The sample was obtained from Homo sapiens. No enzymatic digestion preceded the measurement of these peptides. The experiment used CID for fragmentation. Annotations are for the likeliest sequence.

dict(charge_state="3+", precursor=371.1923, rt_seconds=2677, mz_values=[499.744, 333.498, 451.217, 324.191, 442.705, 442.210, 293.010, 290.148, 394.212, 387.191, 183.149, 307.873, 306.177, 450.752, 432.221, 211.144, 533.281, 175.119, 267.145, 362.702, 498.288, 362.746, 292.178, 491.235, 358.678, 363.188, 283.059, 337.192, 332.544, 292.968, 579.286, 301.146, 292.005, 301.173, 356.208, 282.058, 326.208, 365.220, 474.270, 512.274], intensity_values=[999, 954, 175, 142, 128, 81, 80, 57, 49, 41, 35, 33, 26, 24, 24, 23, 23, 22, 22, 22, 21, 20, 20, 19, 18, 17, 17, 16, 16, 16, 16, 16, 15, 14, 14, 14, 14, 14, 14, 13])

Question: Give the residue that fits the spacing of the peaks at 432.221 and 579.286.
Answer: The step is 147.065; phenylalanine (F) has residue mass 147.068 and matches it.

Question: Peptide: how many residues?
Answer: Residue count: 9.

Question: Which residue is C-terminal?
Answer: R, that is, arginine.

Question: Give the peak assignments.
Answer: {"y1": 175.119, "y3": 432.221, "y4": 579.286, "y4^2": 290.148, "y5^2": 358.678, "y6^2": 387.191, "y7^2": 451.217, "y7^3": 301.146, "y8^2": 499.744, "y8^3": 333.498, "b2": 211.144, "b5": 533.281, "b5^2": 267.145, "y7-H2O^2": 442.210, "y7-NH3^2": 442.705, "y8-NH3^2": 491.235, "a2": 183.149}

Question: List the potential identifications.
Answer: LPQGHFQER
Estimated probability: 99%
Not ruled out: none